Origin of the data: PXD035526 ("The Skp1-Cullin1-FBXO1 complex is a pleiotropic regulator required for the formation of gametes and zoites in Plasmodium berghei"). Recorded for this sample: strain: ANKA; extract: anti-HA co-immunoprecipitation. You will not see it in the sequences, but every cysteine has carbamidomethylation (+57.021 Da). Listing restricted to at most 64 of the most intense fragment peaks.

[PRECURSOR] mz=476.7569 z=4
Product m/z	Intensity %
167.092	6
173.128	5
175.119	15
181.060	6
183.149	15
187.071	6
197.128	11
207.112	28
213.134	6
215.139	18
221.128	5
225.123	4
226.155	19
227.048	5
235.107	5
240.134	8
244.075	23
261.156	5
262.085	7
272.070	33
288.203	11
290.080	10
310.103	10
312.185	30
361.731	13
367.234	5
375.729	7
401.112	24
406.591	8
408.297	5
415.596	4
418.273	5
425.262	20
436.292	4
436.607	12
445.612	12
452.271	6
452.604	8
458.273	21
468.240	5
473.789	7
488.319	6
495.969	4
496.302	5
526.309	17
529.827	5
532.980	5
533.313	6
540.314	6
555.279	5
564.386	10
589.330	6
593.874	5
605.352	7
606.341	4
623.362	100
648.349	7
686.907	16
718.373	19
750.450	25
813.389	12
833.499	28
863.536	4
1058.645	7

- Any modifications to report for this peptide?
  No.

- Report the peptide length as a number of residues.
  16 amino acid residues.

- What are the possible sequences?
  ECEIGEKPKPIPTHLR
Conf.: 99%
Other possibilities: nothing close

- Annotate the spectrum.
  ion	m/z
y1 +R	175.119
y2 +L	288.203
y3 +H	425.262
y3^2	213.134
y4 +T	526.309
y5 +P	623.362
y5^2	312.185
y7 +PI	833.499
y9 +PK	1058.645
y9^2	529.827
y10^2 +K	593.874
y12^2 +GE	686.907
y12^3	458.273
y13^3 +I	495.969
b2 +EC	290.080
y5-H2O	605.352
y5-NH3	606.341
b2-H2O	272.070
b3-H2O	401.112
a2	262.085
int. GE	187.071
int. KP	226.155
int. PKPI	436.292
y13^3 M+1	496.302

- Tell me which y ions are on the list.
  y1, y2, y3, y4, y5, y7, y9, y10, y12 and y13.

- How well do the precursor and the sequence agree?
  The deviation from the calculated m/z of 476.7569 is 0.0 ppm.